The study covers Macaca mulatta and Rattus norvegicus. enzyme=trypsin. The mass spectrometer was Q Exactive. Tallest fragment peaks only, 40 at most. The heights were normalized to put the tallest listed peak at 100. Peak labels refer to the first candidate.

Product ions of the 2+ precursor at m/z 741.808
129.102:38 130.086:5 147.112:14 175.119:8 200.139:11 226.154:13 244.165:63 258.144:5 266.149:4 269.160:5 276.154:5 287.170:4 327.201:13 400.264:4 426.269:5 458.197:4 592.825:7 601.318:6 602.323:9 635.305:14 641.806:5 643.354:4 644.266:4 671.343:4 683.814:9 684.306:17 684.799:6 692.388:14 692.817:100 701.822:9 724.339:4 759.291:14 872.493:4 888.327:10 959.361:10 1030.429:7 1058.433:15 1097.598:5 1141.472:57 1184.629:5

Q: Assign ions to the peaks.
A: y1-H2O = 129.10; y1-NH3 = 130.09; y1 = 147.11; y2-H2O = 226.15; y2 = 244.17; y3-H3PO4 = 327.20; y4-H3PO4 = 426.27; b4 = 458.20; y12-H3PO4^2+ = 635.31; b6 = 644.27; y12^2+ = 684.31; precursor-H3PO4^2+ = 692.82; y6 = 724.34; b7 = 759.29; b8 = 888.33; b9 = 959.36; b10 = 1058.43; b11-H3PO4 = 1141.47

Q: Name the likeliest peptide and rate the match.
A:
1) DRGEGEDEAVT(ph)PK (prob. 99%)

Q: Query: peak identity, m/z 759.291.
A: For m/z 759.291, the assignment is b7: the first 7 residues (DRGEGED), charge 1+.

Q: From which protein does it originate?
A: Reticulon (RTN1, I2CY00, Macaca mulatta), residues 24 to 36.

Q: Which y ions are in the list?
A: y1, y2, y6 and y12.